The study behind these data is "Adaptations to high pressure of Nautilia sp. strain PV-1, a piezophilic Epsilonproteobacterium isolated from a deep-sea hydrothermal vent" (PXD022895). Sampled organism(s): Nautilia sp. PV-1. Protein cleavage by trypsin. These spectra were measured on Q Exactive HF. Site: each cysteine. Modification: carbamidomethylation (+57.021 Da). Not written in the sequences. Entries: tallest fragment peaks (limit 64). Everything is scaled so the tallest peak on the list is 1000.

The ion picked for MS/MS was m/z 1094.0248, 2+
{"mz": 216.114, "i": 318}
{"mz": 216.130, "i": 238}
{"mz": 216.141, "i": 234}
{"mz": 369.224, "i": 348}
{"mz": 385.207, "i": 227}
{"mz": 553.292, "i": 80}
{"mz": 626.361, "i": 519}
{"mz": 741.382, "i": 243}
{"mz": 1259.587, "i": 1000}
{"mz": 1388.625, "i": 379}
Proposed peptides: {"LGVDVESVEPYEEDGVTPPR": "90%"}
Matched intensity: 76%
Cleavages seen: 6 of 19
Order taken from the database: L1-D4, V5-V8, P10-E13, G15-T17, P18-R20
Fragment assignments: 369.224 [y3]; 626.361 [y6]; 741.382 [y7]; 1259.587 [y11]; 1388.625 [y12]; 385.207 [b4]